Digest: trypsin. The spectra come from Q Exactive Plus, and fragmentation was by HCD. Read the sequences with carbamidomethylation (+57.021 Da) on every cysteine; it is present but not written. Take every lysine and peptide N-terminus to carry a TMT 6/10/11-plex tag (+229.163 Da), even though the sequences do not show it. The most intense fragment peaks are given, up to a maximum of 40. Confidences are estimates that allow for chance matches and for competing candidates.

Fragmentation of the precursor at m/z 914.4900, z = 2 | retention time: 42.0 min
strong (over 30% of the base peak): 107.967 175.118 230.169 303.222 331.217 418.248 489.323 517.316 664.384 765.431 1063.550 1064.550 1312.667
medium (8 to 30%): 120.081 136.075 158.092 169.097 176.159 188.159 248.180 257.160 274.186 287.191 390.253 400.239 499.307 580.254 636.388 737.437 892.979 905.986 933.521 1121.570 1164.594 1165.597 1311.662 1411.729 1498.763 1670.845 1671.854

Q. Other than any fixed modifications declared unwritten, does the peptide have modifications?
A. No reportable modification.

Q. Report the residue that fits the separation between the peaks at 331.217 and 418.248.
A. Spacing 87.031 -> serine (S), residue mass 87.032.

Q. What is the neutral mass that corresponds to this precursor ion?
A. 1826.965 Da, where the mass equals 2 times (m/z − 1.00728).

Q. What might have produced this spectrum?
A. TSVFTPAYGSVTNVR, confident, 99%

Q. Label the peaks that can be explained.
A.
y1	175.118
y2	274.186
y10	1063.550
y11	1164.594
y12	1311.662
b1	331.217
b2	418.248
b3	517.316
b4	664.384
b5	765.431
b7	933.521
y1-NH3	158.092
y2-NH3	257.160
b2-H2O	400.239
b3-H2O	499.307
a1	303.222
a2	390.253
a3	489.323
a4	636.388
a5	737.437
precursor-NH3^2	905.986
PA internal	169.097
immonium F	120.081
immonium Y	136.075
cleaved tag	230.169